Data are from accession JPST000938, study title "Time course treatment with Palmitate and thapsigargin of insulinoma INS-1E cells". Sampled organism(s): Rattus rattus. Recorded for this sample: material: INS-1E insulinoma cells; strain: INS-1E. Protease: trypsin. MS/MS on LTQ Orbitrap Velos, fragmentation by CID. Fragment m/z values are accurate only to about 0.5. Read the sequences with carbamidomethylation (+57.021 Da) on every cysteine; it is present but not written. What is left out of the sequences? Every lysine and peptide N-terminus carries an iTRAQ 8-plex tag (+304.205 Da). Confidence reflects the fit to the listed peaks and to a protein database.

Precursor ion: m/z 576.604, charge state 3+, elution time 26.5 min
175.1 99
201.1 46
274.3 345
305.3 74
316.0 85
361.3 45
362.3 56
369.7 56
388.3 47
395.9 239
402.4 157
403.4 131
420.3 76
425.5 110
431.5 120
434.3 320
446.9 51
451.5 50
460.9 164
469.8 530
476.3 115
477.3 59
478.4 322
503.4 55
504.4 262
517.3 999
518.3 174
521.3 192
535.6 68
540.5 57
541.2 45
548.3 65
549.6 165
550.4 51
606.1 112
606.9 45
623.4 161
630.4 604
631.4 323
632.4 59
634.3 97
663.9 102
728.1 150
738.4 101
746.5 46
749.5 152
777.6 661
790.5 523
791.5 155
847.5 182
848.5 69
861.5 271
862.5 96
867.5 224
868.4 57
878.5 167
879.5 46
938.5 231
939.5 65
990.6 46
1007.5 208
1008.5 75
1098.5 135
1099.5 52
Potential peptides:
- GNM[Oxidation]DEACIDQVR | 99%
PTMs: oxidation on M3; Molecular formula: C61[13C]7H114N21[15N]O26S2; Theoretical neutral mass: 1726.7921 Da; Share of listed intensity explained: 69%; Bonds covered: 11 of 11; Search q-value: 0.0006; Source protein: Lysine-rich nucleolar protein 1 (Knop1, A0A8I6AUQ0); Protein positions: 377-388; Order taken from the database: none
Annotation:
- y1, 175.1
- y2, 274.3
- y5²⁺, 316.0
- b1, 362.3
- y6²⁺, 395.9
- y3, 402.4
- y7²⁺, 431.5
- b5²⁺, 434.3
- b6-H2O²⁺, 460.9
- b6²⁺, 469.8
- b2, 476.3
- y4, 517.3
- y4 13C, 518.3
- b3, 623.4
- y5, 630.4
- y5 13C, 631.4
- b9²⁺, 663.9
- b10²⁺, 728.1
- b4, 738.4
- b11²⁺, 777.6
- y6, 790.5
- y6 13C, 791.5
- y7, 861.5
- y7 13C, 862.5
- b5, 867.5
- b5 13C, 868.4
- b6, 938.5
- b6 13C, 939.5
- y8, 990.6
- b7, 1098.5
- b7 13C, 1099.5